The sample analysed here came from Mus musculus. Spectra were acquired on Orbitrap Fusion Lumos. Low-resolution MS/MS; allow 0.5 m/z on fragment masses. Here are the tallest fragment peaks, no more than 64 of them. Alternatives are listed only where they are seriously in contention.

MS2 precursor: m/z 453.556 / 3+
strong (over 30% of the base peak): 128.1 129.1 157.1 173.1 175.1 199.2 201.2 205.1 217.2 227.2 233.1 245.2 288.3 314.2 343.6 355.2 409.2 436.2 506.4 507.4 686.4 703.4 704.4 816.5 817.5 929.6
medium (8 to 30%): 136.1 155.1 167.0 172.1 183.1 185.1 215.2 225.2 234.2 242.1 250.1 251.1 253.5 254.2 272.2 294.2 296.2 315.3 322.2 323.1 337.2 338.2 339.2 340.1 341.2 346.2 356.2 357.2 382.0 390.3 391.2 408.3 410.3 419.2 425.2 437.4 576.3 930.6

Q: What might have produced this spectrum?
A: VTMILQS(+79.97)PSFR - very high, 99%

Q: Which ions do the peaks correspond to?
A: 506.4 y4; 205.1 y3 2+; 173.1 a2; 686.4 b6; 409.2 y3; 314.2 b3-H2O; 175.1 y1; 343.6 b6 2+; 201.2 b2; 507.4 y4 iso1; 322.2 y2; 183.1 b2-H2O; 337.2 y5 2+; 410.3 y3 iso1

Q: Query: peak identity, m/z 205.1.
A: Ion: y3 2+. m/z: 205.1. Corresponds to the last 3 residues (SFR), charge 2+.

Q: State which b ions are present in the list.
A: b2 and b6.

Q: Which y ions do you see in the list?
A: y1, y2, y3, y4 and y5.

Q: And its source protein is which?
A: Beta-adducin (Add2, Q9QYB8), residues 54 to 64.